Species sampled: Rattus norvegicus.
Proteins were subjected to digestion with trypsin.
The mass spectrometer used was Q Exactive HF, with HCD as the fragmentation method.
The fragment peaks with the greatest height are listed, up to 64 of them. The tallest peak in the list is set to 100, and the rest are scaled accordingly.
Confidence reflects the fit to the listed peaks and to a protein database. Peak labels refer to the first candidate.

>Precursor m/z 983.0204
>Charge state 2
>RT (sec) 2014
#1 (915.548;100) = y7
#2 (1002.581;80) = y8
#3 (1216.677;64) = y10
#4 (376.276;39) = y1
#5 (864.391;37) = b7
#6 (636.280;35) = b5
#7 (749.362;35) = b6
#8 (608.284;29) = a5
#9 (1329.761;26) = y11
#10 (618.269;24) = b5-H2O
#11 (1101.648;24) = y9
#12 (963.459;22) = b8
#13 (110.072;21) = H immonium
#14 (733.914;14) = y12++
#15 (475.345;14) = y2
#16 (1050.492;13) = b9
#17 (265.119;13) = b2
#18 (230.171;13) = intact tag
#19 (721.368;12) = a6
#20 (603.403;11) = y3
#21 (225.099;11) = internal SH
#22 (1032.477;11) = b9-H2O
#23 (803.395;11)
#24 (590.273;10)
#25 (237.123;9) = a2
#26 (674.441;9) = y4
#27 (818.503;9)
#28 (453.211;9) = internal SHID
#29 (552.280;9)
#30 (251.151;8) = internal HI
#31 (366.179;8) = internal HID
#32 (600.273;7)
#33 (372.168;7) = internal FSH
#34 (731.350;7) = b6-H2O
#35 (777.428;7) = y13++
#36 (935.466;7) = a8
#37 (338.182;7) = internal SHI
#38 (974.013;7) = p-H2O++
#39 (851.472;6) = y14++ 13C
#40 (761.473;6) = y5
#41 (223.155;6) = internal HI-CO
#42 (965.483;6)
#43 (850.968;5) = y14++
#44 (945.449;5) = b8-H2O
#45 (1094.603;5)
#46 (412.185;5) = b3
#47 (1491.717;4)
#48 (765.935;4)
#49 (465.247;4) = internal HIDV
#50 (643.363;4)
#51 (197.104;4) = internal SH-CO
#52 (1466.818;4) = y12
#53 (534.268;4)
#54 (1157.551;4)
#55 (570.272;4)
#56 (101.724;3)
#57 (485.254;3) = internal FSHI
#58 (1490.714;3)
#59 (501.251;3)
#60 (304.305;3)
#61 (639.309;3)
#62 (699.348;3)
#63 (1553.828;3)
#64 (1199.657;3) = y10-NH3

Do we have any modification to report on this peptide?
Yes, it has a TMT 6/10/11-plex tag on K16.

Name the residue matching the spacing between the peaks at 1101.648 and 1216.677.
The gap comes to 115.029. The residue that fits is aspartate (D), residue mass 115.027.

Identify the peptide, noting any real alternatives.
TYFSHIDVSPGSAQVK(tmt), probability 99%

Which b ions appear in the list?
b2, b3, b5, b6, b7, b8 and b9.

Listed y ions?
y1, y2, y3, y4, y5, y7, y8, y9, y10, y11, y12, y13 and y14.